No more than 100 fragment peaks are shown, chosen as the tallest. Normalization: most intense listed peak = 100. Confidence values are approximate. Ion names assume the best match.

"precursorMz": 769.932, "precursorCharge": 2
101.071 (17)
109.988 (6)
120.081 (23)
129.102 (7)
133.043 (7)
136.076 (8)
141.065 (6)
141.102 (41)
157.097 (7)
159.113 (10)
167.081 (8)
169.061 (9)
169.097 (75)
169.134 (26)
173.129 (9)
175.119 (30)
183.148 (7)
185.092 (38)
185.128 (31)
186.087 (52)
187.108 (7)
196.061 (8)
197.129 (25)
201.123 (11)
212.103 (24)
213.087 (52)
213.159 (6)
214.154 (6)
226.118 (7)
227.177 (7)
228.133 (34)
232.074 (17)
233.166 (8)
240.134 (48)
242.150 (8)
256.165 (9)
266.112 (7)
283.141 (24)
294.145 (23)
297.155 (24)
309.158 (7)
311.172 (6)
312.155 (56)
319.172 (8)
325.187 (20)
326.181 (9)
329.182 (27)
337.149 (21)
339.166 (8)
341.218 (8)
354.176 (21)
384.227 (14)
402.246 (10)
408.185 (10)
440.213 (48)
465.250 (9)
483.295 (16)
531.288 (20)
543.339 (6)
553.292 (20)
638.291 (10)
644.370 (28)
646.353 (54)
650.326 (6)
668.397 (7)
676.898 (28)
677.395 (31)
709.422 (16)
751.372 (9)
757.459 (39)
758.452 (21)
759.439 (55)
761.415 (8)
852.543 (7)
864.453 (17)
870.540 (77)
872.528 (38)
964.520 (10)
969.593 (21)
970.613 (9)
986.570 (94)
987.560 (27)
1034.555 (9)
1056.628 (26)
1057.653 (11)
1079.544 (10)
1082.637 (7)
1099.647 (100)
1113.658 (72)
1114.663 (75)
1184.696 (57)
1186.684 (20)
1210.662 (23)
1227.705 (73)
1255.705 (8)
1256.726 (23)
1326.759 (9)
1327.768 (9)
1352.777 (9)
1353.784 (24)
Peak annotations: y1 +R at 175.119; y3 +NL at 402.246; y4 +E at 531.288; y5 +L at 644.370; y6 +L at 757.459; y7 +I at 870.540; y9 +SV at 1056.628; y10 +G at 1113.658; y11 +A at 1184.696; y13 +PA at 1352.777; y13²⁺ at 676.898; b2 +AN at 186.087; b3 +P at 283.141; b4 +A at 354.176; b2-NH3 at 169.061; b3-NH3 at 266.112; b4-NH3 at 337.149; b5-NH3 at 408.185; b8-H2O at 650.326; a4 at 326.181; int(PAA) at 240.134; int(PAAG) at 297.155; y13²⁺ iso1 at 677.395; y10 iso1 at 1114.663; y13 iso1 at 1353.784
ID: ANPAAGSVILLENLR picked at isotope +1
Conf.: highly likely
Mods: none; Formula: C67H116N20O21; Matched intensity: 33%; Bond coverage: 11 of 14; Protein match: Phosphoglycerate kinase 1 (PGK1, P00558); Protein's organism: Homo sapiens; Measured neutral mass: 1537.849 Da (M+1 peak); Residues whose order the peaks leave open: A1-N2, S7-V8, N13-L14

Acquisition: The sample was obtained from Homo sapiens. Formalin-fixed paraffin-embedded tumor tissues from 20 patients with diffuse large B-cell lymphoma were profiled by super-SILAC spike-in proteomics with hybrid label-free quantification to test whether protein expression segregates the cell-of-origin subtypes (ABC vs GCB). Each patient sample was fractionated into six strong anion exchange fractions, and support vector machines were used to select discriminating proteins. Sample details: material: formalin-fixed paraffin-embedded tumor tissue; clinical group: diffuse large B-cell lymphoma; mixed: patient tumor and super-SILAC cell line standard; extract: tryptic peptides, strong anion exchange fractionation. Peptides were fragmented with HCD.